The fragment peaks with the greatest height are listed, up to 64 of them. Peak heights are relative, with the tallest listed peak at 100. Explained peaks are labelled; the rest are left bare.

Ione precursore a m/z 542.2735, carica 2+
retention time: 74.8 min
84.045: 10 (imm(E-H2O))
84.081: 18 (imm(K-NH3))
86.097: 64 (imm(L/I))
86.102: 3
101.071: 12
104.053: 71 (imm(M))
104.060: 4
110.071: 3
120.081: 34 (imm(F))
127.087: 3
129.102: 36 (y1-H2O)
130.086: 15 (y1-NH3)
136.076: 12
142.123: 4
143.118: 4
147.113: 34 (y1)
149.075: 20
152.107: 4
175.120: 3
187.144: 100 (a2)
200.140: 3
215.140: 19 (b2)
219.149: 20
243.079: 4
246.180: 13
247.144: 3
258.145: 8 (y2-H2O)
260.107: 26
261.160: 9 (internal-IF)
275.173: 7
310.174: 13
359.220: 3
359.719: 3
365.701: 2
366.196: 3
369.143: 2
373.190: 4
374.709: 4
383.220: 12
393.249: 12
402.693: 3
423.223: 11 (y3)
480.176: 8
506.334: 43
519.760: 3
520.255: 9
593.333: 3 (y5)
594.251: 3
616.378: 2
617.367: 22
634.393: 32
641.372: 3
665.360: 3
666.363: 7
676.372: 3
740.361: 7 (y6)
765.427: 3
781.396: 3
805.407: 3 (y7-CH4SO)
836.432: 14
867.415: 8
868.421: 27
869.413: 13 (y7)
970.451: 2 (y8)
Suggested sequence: LTEM(+15.99)GIFEK
Conf.: 0.99
Could also be: -
Chemical formula: C48H78N10O16S
Calculated monoisotopic mass: 1082.5318 Da
Bonds covered: 6 of 8
Organism: Saccharomyces cerevisiae
Observed mass: 1082.532 Da
Stretches of unproven order: G5-I6, F7-E8

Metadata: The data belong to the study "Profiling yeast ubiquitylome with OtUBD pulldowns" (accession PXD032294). Taxonomy: Saccharomyces cerevisiae. Sample conditions: material: whole cell lysate, affinity pulldown eluate; medium: YPD; time: mid-exponential phase. Proteins were proteolysed with trypsin. Spectra were acquired on Q Exactive.